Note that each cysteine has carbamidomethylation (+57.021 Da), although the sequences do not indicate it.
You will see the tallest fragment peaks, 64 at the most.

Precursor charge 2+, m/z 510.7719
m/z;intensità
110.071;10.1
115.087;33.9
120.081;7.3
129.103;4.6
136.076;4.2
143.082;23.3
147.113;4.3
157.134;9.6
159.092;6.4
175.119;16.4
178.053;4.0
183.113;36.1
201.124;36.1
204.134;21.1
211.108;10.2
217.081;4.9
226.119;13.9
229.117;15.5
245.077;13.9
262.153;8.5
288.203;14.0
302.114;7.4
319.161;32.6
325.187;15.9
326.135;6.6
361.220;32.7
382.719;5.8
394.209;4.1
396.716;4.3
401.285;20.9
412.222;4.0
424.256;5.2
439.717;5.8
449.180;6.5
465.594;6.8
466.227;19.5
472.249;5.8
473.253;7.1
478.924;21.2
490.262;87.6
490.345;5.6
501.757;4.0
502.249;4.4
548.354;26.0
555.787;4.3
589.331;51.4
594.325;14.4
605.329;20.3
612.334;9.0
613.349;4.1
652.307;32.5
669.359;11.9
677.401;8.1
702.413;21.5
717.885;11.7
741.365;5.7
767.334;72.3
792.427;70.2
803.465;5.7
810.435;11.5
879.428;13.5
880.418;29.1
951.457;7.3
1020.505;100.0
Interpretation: EVDEFLLR 99%
Calculated monoisotopic mass: 1019.5288 Da; Precursor error: +0.5 ppm; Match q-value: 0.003; Protein: DNA ligase 3 (LIG3, P49916); Position in protein: 376-383; Protein's organism: Homo sapiens; Neutral mass: 1019.529 Da; Cleavage: one end was not made by the enzyme
Labelled peaks: 120.08 (imm. F); 175.12 (y_1); 201.12 (a_2); 211.11 (b_2-H2O); 229.12 (b_2); 288.20 (y_2); 326.14 (b_3-H2O); 396.72 (y_6(2+)); 401.29 (y_3); 501.76 (p-H2O(2+)); 502.25 (p-NH3(2+)); 548.35 (y_4); 677.40 (y_5); 792.43 (y_6)

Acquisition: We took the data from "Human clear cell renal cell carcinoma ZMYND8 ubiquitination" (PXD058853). The sample comes from Homo sapiens. Sample details: strain: HEK293T; material: cell lysate immunoprecipitate; genotype: overexpression of tagged ZMYND8, ubiquitin and SPOP. The protease used was trypsin. What were the spectra measured on? LTQ Orbitrap Elite. Note that fragments of known charge are reported as if singly charged.